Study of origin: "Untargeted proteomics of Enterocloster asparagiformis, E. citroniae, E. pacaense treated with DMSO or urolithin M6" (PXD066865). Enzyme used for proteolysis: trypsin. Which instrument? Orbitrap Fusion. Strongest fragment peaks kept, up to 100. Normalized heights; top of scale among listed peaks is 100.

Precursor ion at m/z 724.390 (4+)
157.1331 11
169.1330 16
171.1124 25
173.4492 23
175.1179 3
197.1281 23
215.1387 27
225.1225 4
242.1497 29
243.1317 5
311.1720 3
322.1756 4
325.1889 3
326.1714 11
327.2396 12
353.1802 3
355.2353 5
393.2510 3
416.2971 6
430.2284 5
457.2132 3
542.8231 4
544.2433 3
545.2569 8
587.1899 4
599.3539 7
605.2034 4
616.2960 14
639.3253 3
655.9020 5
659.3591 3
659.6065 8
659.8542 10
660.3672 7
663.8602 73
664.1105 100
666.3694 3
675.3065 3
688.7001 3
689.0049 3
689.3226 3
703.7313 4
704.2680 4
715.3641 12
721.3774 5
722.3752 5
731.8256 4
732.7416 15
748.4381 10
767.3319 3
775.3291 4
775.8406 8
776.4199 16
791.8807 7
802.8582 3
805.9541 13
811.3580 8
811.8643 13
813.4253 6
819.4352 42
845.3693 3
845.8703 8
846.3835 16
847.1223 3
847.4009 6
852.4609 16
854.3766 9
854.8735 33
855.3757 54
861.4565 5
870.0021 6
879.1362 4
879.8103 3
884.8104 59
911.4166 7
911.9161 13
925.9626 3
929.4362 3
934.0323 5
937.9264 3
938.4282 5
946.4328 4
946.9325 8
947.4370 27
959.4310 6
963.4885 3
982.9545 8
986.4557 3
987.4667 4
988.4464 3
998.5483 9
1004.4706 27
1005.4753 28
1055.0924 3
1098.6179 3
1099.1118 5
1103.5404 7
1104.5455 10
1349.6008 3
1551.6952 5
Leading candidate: ELPVEMSIEQKDGQIIVSRPNDLKR
Posterior probability: 99%
Alternative assignments: -
Modifications: none
Molecular formula: C124H212N36O41S
Monoisotopic mass: 2893.5331 Da
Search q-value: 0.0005
Fragment matches: 175.1179 = y1 | 215.1387 = a2 | 225.1225 = b2-H2O | 243.1317 = b2 | 322.1756 = b3-H2O | 326.1714 = internal PVE | 355.2353 = internal QII | 416.2971 = y3 | 457.2132 = internal PVEM | 542.8231 = y9++ | 544.2433 = internal PVEMS | 599.3539 = y10++ | 655.9020 = y11++ | 663.8602 = y23++++ | 664.1105 = y23++++ iso1 | 703.7313 = y18+++ | 732.7416 = y19+++ | 748.4381 = y13++ | 776.4199 = y20+++ | 805.9541 = y14++ | 819.4352 = y21+++ | 852.4609 = y22+++ | 870.0021 = y15++ | 884.8104 = y23+++ | 934.0323 = y16++ | 998.5483 = y17++ | 1055.0924 = y18++ | 1098.6179 = y19++ | 1099.1118 = y19++ iso1